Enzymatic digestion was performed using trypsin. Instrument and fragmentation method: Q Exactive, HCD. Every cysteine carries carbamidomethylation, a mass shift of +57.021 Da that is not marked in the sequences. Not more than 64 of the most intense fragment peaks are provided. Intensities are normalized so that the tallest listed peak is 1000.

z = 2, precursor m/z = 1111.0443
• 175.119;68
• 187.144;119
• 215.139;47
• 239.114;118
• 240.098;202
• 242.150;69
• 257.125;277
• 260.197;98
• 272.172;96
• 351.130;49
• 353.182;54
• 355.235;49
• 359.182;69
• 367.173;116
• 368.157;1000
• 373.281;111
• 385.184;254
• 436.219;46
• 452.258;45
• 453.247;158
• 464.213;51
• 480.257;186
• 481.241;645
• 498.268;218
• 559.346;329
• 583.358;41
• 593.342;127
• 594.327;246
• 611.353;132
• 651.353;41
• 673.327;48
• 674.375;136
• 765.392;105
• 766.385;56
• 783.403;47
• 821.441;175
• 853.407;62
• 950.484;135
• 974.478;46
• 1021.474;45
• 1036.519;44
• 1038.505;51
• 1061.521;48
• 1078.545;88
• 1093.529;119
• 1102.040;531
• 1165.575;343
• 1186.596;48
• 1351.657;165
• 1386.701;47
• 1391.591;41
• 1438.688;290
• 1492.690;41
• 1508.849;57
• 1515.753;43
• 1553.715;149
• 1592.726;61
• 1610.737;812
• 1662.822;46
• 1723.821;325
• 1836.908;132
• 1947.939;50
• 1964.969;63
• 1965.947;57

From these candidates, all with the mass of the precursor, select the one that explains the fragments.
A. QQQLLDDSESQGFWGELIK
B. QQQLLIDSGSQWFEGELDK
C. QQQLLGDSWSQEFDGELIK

C
How many b and y ions does each candidate match? 11 for A, 8 for B and 20 for C.

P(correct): 0.99
Assignments: 239.114: b2-H2O, 240.098: b2-NH3, 242.150: int QL, 257.125: b2, 260.197: y2, 355.235: int QLL, 367.173: b3-H2O, 368.157: b3-NH3, 373.281: y3, 385.184: b3, 480.257: b4-H2O, 481.241: b4-NH3, 498.268: b4, 559.346: y5, 583.358: a5, 593.342: b5-H2O, 594.327: b5-NH3, 611.353: b5, 651.353: b6-NH3, 674.375: y6, 765.392: b7-H2O, 783.403: b7, 821.441: y7, 853.407: b8-NH3, 950.484: y8, 974.478: y17-NH3++, 1038.505: b9-H2O, 1061.521: y9-NH3, 1078.545: y9, 1102.040: p-H2O++, 1165.575: y10, 1351.657: y11, 1438.688: y12, 1553.715: y13, 1592.726: y14-H2O, 1610.737: y14, 1723.821: y15, 1836.908: y16, 1947.939: y17-NH3, 1964.969: y17